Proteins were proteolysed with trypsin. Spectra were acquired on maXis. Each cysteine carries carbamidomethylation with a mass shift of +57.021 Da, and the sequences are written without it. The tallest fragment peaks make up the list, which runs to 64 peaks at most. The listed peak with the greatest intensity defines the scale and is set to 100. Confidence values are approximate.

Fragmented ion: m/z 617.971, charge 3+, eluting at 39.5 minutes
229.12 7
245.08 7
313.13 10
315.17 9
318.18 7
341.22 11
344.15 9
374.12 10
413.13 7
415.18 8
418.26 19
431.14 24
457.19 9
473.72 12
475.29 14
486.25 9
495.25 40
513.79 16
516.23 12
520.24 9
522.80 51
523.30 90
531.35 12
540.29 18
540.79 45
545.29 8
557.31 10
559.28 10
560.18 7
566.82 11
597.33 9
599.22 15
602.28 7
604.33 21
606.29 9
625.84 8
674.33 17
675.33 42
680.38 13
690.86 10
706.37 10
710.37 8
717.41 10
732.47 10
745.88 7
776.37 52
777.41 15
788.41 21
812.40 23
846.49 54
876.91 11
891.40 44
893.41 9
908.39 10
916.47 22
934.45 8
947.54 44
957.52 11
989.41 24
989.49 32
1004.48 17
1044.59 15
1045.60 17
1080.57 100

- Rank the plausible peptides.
  VEDEEGIPEHLESLQK (prob. 0.99)

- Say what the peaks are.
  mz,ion
475.29,y4
604.33,y5
717.41,y6
1080.57,y9
540.79,y9^2
597.33,y10^2
625.84,y11^2
812.40,y14^2
876.91,y15^2
229.12,b2
344.15,b3
745.88,y13-H2O^2
374.12,internal EDE
431.14,internal DEEG
606.29,internal PEHLE

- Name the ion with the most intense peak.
  m/z 1080.57 is due to y9, that is, the last 9 residues (PEHLESLQK), charge 1+.

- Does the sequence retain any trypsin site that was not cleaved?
  Zero missed sites.

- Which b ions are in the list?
  b2 and b3.

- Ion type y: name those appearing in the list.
  y4, y5, y6, y9, y10, y11, y14 and y15.